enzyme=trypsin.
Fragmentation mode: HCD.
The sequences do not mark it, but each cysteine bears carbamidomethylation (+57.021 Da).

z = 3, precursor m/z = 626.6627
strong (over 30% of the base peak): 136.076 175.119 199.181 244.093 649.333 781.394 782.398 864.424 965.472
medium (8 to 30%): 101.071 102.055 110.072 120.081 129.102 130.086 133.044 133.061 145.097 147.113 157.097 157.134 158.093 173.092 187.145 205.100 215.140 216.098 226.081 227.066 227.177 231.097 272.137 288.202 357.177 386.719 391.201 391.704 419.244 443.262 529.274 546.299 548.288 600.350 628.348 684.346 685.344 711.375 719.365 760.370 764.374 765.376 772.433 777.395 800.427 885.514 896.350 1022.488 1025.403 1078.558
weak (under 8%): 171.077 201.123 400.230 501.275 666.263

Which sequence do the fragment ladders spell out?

A neutral mass of 1876.966 Da follows from the precursor at m/z 626.6627 with charge 3+.

y series from the C-terminal end, starting value H2O + H+ (19.018):
y1 175.119: +156.101 = R
y2 288.202: +113.083 = L/I
y3 419.244: +131.042 = M
y4 548.288: +129.044 = E
y5 649.333: +101.045 = T
y6 777.395: +128.062 = Q
y7 864.424: +87.029 = S
y8 965.472: +101.048 = T
y9 1078.558: +113.086 = L/I
Spacing between the final y ion and MH+: 799.42 = unidentified residues

b ladder, read from the N-terminal end, beginning with a proton (1.007):
b2 272.137: +271.130 = perhaps D + R (order unknown)
b3 400.230: +128.093 = K
b4 529.274: +129.044 = E
b5 628.348: +99.074 = V
b7 800.427: +172.079 = perhaps A + T (order unknown)

Putting the steps together: <gap 271.130>KEV<gap 172.079>LTSQTEMLR. This is not a full sequence. L is written for L/I.

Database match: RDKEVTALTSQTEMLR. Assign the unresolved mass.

271.130 Da is RD, whose residues add up to 271.128.
172.079 Da is TA, whose residues add up to 172.085.
Its calculated mass is 1876.968 Da, and the precursor gives 1876.966.

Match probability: 99%
Fragment annotation: 175.119 [y(1)+], 864.424 [y(7)+], 965.472 [y(8)+], 649.333 [y(5)+], 777.395 [y(6)+], 419.244 [y(3)+], 800.427 [b(7)+], 529.274 [b(4)+], 548.288 [y(4)+], 772.433 [a(7)+], 760.370 [y(6)-NH3+], 101.071 [immonium Q], 1078.558 [y(9)+], 600.350 [a(5)+], 272.137 [b(2)+], 711.375 [b(6)-H2O+], 628.348 [b(5)+], 102.055 [immonium E], 288.202 [y(2)+], 158.093 [y(1)-NH3+], 400.230 [b(3)+], 501.275 [a(4)+]